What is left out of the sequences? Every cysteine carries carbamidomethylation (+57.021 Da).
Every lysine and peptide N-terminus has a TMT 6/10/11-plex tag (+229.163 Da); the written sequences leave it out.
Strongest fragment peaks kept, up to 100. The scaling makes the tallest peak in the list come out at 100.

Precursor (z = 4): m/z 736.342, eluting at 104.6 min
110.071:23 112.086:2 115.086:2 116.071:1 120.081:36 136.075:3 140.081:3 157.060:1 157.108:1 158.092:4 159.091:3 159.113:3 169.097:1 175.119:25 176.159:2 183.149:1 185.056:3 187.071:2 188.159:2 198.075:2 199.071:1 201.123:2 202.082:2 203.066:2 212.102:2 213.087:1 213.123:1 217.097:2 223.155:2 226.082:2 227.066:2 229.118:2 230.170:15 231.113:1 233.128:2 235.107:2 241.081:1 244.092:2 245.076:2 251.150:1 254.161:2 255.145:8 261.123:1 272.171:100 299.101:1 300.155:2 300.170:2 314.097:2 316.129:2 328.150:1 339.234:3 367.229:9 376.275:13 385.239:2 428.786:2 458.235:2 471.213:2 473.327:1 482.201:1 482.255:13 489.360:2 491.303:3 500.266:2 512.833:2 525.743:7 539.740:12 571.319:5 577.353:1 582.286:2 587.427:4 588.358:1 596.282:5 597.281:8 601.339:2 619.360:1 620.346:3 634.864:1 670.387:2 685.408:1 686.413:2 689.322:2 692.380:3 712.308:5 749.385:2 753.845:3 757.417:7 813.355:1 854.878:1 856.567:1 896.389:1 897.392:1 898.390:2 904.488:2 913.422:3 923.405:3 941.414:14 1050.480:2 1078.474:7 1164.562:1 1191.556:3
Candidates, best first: {"HN[Deamidated]N[Deamidated]DTQHIWESDSNEFSVIADPR": "confident, 99%"}
PTMs: deamidation on N2 and deamidation on N3
Molecular formula: C123[13C]4H185N34[15N]O46
Theoretical neutral mass: 2941.3317 Da
Backbone bonds with an ion: 19 of 22
Taxon: Homo sapiens
Peak labels: 110.071 (imm(H)), 112.086 (imm(R-NH3)), 120.081 (imm(F)), 157.108 (y1-H2O), 158.092 (y1-NH3), 159.091 (imm(W)), 175.119 (y1), 185.056 (int SD-H2O), 187.071 (int AD), 202.082 (int SN), 203.066 (int SD), 213.087 (int DP), 217.097 (int FS-H2O), 223.155 (int HI-CO), 226.082 (int NE-H2O), 230.170 (cleaved tag), 235.107 (int FS), 244.092 (int NE), 251.150 (int HI), 254.161 (y2-H2O), 255.145 (y2-NH3), 272.171 (y2), 300.155 (int IAD), 300.170 (int IW), 316.129 (int WE), 339.234 (a1), 367.229 (b1), 458.235 (y4), 471.213 (b6²⁺), 482.201 (int DTQH), 482.255 (b2), 539.740 (b7²⁺), 571.319 (y5), 596.282 (b8²⁺), 597.281 (b3), 670.387 (y6), 689.322 (b9²⁺), 712.308 (b4), 753.845 (b10²⁺), 757.417 (y7), 813.355 (b5), 854.878 (b12²⁺), 898.390 (b13²⁺), 904.488 (y8), 913.422 (a6), 923.405 (b22³⁺), 941.414 (b6), 1050.480 (a7), 1078.474 (b7), 1191.556 (b8)

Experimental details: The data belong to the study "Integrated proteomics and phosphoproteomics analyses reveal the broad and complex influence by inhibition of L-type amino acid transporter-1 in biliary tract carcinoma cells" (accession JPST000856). Taxon: Homo sapiens. The protease here was trypsin. The instrument used was Q Exactive.